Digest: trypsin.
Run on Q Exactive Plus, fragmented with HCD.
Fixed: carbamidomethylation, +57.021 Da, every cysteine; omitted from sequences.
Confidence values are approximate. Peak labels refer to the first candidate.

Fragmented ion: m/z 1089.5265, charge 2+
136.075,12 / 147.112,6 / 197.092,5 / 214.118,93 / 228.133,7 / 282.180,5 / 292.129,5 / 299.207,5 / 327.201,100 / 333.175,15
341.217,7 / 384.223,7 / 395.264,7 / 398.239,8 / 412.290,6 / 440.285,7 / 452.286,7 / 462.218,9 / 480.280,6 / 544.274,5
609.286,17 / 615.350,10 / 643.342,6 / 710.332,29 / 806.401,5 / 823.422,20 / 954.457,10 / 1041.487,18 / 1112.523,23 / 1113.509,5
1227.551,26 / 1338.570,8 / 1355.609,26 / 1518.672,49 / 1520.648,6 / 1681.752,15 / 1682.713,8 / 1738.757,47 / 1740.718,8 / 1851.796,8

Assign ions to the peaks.
147.112 is y1 +K, 333.175 is y3 +GE, 462.218 is y4 +E, 609.286 is y5 +F, 710.332 is y6 +T, 954.457 is y8 +ML, 1041.487 is y9 +S, 1112.523 is y10 +A, 1227.551 is y11 +D, 1518.672 is y13 +YQ, 1738.757 is y15 +GY, 214.118 is b2 +VN, 327.201 is b3 +L, 440.285 is b4 +L, 1338.570 is y12-17, 197.092 is b2-17, 480.280 is b5-17, 643.342 is b6-17, 806.401 is b7-17, 299.207 is a3, 412.290 is a4, 228.133 is int. NL, 292.129 is int. YQ, 341.217 is int. NLL, 398.239 is int. NLLG, 136.075 is immonium Y

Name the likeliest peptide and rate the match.
VNLLGYYQDASMLTFEGEK
How sure: 99%
Alternatives: n/a

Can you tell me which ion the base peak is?
The peak at m/z 327.201 is b3: the first 3 residues (VNL), charge 1+.